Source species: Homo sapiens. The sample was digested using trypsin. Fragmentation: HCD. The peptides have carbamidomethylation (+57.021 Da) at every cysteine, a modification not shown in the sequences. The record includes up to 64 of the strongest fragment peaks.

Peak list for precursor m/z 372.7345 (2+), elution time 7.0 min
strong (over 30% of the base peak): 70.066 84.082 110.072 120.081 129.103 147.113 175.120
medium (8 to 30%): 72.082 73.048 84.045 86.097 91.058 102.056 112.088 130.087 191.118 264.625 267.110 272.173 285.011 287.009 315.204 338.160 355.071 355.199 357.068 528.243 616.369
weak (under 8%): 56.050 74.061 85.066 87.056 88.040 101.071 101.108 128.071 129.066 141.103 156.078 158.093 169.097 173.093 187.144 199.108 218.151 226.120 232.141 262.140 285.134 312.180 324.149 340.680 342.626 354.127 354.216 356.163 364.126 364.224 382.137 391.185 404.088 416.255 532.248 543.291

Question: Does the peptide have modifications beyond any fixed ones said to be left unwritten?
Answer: No, none to report.

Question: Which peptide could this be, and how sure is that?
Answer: {"KTVTPAK": "98%"}

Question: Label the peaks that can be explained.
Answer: imm(P) (70.066), imm(V) (72.082), imm(T) (74.061), imm(K-NH3) (84.082), a1 (101.108), y1-H2O (129.103), y1-NH3 (130.087), y1 (147.113), y2 (218.151), y3 (315.204), precursor-NH3++ (364.224), y4 (416.255), y6 (616.369)